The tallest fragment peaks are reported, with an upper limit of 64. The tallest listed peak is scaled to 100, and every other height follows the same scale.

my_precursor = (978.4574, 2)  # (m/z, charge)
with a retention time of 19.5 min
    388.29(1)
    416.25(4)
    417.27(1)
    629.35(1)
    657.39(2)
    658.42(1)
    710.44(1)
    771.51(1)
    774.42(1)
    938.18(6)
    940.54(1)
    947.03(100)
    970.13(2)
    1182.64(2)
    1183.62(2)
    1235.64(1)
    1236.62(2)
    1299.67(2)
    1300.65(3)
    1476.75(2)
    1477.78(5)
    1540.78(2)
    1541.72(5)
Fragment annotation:
  388.29 a2
  416.25 b2
  417.27 b2 iso1
  657.39 b5
  658.42 b5 iso1
  774.42 y7
  940.54 b8
  1182.64 b11
  1299.67 y13
  1540.78 y16
Candidate peptides: {"[+229.1629]-GEPGSPGENGAP[+15.9949]GQM[+15.9949]GPR": "25%", "[+229.1629]-GEPGSPGENGAP[+15.9949]GQMGP[+15.9949]R": "10%"}
Localization is not certain.
Observed mass: 1954.900 Da

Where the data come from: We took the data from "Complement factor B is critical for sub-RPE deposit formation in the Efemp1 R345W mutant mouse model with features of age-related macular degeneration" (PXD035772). Sample: Mus musculus. Peptides were produced with trypsin as the protease. Which instrument and fragmentation? Orbitrap Fusion Lumos and CID. Fragment tolerance: 0.5 m/z.